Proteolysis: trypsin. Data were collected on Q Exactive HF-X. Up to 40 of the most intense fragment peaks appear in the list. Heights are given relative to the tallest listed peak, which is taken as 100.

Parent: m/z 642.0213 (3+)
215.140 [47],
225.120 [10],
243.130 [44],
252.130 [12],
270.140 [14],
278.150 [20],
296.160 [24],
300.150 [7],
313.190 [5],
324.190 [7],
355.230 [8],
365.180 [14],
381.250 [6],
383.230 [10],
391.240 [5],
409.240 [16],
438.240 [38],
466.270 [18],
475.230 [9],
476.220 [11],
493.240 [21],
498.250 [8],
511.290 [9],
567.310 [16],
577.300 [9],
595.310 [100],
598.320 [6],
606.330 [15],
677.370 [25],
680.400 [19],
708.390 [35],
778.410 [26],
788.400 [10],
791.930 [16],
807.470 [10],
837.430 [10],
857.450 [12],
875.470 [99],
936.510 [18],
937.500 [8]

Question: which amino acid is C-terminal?
It is lysine (K).

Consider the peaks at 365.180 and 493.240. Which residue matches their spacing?
The residue mass of glutamine (Q) is 128.059, which matches the gap of 128.060.

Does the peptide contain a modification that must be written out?
No modification to report.

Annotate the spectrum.
215.140: a2, 225.120: b2-18, 243.130: b2, 278.150: y2, 296.160: int(PPT), 313.190: int(AIQ), 324.190: b3-18, 365.180: y3, 383.230: int(IPTA), 438.240: y8(2+), 466.270: int(PPTLG), 475.230: y4-18, 476.220: y4-17, 493.240: y4, 511.290: int(PTAIQ), 595.310: int(PPTLGE), 598.320: int(PTAIQS), 606.330: y5, 677.370: y6, 778.410: y7, 791.930: y15(2+), 807.470: b8, 857.450: y8-18, 875.470: y8, 936.510: b9

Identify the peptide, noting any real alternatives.
ELVPPTLGEIPTAIQSMK (0.99)